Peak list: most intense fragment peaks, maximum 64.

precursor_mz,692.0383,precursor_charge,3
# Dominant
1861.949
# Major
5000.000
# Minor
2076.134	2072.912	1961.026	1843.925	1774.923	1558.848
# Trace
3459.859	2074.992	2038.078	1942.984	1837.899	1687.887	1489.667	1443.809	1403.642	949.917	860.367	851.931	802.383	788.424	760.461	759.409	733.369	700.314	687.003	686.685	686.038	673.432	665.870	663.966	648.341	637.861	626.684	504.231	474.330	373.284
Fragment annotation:
mz,ion
373.284,y3
474.330,y4
665.870,y12^2+
673.432,y6
686.038,precursor-18^3+
760.461,y7
1443.809,y13
1558.848,y14
1687.887,y15
1774.923,y16
1843.925,y17-18
1861.949,y17
1961.026,y18
Likeliest peptide: LVSSEDIGRDELSAQTLLK
Certainty: 99%
Next best: none
Mods: none | Molecular formula: C88H152N24O33 | Precursor error: -1.1 ppm | Intensity explained: 65% | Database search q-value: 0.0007 | Measured neutral mass: 2073.093 Da | Residues the ladder does not order: G8-L12, A14-Q15, L17-K19

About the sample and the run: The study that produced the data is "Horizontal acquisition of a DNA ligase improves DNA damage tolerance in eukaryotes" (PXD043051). Sample organism: Adineta vaga. Soluble protein extraction by Dounce lysis, dialysis, FASP tryptic digestion, nanoUHPLC (C18 25 cm) on timsTOF Pro (Bruker) nanoLC-MS/MS. Sample conditions: material: whole animal soluble protein extract. The digesting enzyme was trypsin. Acquisition instrument: timsTOF Pro.